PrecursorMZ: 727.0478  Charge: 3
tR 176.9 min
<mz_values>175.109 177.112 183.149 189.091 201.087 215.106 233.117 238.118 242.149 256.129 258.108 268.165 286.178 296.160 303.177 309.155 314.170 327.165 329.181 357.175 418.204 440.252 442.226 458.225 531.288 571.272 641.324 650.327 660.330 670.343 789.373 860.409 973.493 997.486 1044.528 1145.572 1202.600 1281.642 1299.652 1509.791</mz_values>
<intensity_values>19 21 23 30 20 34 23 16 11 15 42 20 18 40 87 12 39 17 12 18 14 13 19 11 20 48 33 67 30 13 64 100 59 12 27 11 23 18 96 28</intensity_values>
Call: (ac)-ASLQEVPLPGTALAEELDQR, probability 99%
Mods: acetylation on the N-terminus; Molecular formula: C94H155N25O34; Error: +2.2 ppm; Share of listed intensity explained: 86%; Cleavages seen: 16 of 19; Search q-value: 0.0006; From protein: U6 snRNA-associated Sm-like protein LSm1 (LSM1, A8IVB1); Precursor neutral mass: 2178.122 Da; Order taken from the database: A1-S2, P7-L8, Q19-R20
Annotated peaks:
y2 +QR 303.177
y3 +D 418.204
y4 +L 531.288
y5 +E 660.330
y6 +E 789.373
y7 +A 860.409
y8 +L 973.493
y9 +A 1044.528
y10 +T 1145.572
y11 +G 1202.600
y12 +P 1299.652
y12^2 650.327
y14 +PL 1509.791
b2 +(ac)-AS 201.087
b3 +L 314.170
b4 +Q 442.226
b5 +E 571.272
b6 +V 670.343
y12-18 1281.642
y12-18^2 641.324
b3-18 296.160
a3 286.178
internal-PGT-18 238.118
internal-LQ 242.149
internal-PGT 256.129
internal-QE 258.108
internal-LPG 268.165
internal-PGTA 327.165
internal-SLQ 329.181
internal-QEV 357.175
internal-PGTAL 440.252
internal-SLQE 458.225

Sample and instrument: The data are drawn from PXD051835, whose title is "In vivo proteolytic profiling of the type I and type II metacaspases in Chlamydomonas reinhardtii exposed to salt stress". Sample organism: Chlamydomonas reinhardtii. The peptides result from digestion with trypsin. Tandem mass spectra were obtained on Q Exactive HF.